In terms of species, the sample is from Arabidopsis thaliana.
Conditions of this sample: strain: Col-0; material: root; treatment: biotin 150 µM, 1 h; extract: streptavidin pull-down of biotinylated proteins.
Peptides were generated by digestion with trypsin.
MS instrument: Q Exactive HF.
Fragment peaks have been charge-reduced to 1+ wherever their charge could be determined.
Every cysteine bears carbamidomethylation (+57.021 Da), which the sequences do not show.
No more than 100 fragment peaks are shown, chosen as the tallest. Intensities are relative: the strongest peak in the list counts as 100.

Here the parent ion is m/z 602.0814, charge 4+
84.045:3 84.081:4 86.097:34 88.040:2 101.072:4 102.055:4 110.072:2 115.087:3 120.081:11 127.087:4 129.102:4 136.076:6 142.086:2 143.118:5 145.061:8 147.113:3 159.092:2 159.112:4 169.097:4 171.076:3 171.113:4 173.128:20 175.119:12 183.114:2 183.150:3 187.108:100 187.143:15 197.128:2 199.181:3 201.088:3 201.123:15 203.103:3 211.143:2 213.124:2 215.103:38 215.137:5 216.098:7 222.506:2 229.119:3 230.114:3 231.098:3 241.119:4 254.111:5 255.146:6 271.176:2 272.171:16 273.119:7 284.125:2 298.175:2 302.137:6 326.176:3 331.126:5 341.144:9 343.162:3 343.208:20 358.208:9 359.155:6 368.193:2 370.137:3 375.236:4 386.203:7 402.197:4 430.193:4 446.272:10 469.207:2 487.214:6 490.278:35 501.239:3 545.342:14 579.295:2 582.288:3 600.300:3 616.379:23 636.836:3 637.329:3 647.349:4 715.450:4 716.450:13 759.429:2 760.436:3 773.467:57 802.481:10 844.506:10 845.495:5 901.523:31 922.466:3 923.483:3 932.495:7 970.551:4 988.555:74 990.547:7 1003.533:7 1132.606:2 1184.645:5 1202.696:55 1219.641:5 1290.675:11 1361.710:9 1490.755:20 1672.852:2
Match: TETKHPLDPLSAAEISVAVATVR
Posterior probability: 99%
Could also be: -
Modifications: none
Elemental formula: C105H177N29O35
Calculated monoisotopic mass: 2404.2962 Da
Error: +0.1 ppm
Explained intensity: 23%
Backbone bonds with an ion: 14 of 22
Precursor neutral mass: 2404.296 Da
Residues the ladder does not order: T1-E2, T3-D8, P9-L10, T21-V22
Interpreted peaks:
- 84.045: imm E-H2O
- 84.081: imm K-NH3
- 86.097: imm L/I
- 88.040: imm D
- 102.055: imm E
- 110.072: imm H
- 175.119: y1
- 203.103: a2
- 230.114: internal SAA
- 231.098: b2
- 298.175: internal PLS
- 358.208: y3-NH3
- 359.155: internal SAAE
- 375.236: y3
- 446.272: y4
- 545.342: y5
- 579.295: b5-H2O
- 616.379: y6
- 636.836: b12-H2O++
- 637.329: b12-NH3++
- 715.450: y7
- 802.481: y8
- 922.466: b8
- 1132.606: b10
- 1219.641: b11
- 1290.675: b12
- 1361.710: b13
- 1490.755: b14
- 1672.852: b16-H2O